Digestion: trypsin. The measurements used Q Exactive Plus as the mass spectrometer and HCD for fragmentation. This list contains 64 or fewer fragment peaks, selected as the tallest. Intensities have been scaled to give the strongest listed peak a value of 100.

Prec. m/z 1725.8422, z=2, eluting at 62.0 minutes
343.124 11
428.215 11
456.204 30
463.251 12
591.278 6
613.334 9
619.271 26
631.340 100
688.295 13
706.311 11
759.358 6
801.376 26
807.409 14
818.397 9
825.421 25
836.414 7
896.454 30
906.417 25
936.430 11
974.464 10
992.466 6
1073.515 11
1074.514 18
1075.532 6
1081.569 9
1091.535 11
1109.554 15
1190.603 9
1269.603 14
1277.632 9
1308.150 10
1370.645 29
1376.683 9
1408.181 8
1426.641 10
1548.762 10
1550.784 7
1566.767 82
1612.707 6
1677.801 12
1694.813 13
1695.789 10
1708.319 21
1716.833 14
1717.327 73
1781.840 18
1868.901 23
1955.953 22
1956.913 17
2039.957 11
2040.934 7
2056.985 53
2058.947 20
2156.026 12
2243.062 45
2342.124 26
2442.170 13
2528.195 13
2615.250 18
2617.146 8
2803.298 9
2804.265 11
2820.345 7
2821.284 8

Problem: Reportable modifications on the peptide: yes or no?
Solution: Yes. The peptide carries the following: carbamidomethylation on C23 and carbamidomethylation on H27.

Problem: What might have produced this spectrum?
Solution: QSSGLYSLSSVVSVTSSSQPVTC[+57.0215]NVAH[+57.0215]PATNTK
ID confidence: good, 90%
Other candidates: none

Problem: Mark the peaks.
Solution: [(631.340, "y6"), (1566.767, "y14"), (1717.327, "parent-NH3++"), (2056.985, "y19"), (2243.062, "y21"), (456.204, "b5-NH3"), (896.454, "y8"), (1370.645, "y12"), (2342.124, "b23"), (619.271, "b6-NH3"), (906.417, "b9-NH3"), (825.421, "y7"), (1868.901, "y17"), (1955.953, "y18"), (1781.840, "y16"), (2615.250, "y25"), (1109.554, "b11"), (1269.603, "y11"), (807.409, "y7-H2O"), (1716.833, "parent-H2O++"), (2528.195, "y24"), (1694.813, "y15"), (1677.801, "y15-NH3"), (463.251, "y4"), (2156.026, "y20"), (706.311, "b7-NH3"), (2039.957, "y19-NH3"), (1091.535, "b11-H2O"), (343.124, "b4-NH3"), (1548.762, "y14-H2O"), (1308.150, "y25++"), (1376.683, "b14-H2O"), (818.397, "b8-H2O"), (613.334, "y6-H2O"), (1190.603, "b12-H2O"), (1277.632, "b13-H2O"), (2803.298, "b27-NH3"), (1408.181, "y27++"), (2820.345, "b27"), (836.414, "b8"), (992.466, "b10-H2O")]

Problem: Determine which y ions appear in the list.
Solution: y4, y6, y7, y8, y11, y12, y14, y15, y16, y17, y18, y19, y20, y21, y24, y25 and y27.

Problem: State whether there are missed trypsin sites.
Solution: It has none.